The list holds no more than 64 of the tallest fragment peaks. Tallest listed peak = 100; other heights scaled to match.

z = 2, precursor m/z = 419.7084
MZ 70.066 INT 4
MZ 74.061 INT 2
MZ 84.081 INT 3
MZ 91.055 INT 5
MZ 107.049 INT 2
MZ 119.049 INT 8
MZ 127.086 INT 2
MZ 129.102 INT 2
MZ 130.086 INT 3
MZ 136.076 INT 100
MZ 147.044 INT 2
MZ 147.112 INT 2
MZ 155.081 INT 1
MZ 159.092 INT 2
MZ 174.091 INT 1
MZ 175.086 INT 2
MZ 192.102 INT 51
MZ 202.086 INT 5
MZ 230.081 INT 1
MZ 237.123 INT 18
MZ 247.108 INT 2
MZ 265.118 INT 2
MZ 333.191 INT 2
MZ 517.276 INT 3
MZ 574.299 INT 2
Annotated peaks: 147.112 y_1 | 333.191 y_2 | 517.276 y_4 | 574.299 y_5 | 265.118 b_2 | 129.102 y_1-H2O | 130.086 y_1-NH3 | 247.108 b_2-H2O | 237.123 a_2 | 127.086 int. GP-CO | 155.081 int. GP | 70.066 Imm-P | 74.061 Imm-T | 84.081 Imm-K-NH3 | 136.076 Imm-Y | 159.092 Imm-W
Peptide matches:
- YTGPSWK [0.99]
Elemental formula: C40H55N9O11
Calculated mass: 837.4021 Da
Precursor error: +0.2 ppm
Matched intensity: 66%
Organism: Priestia megaterium
Precursor neutral mass: 837.402 Da

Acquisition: Species of origin: Priestia megaterium NBRC 15308 = ATCC 14581. Conditions of this sample: strain: NBRC 15308 (ATCC 14581). The digest was prepared with trypsin. Source instrument: Q Exactive.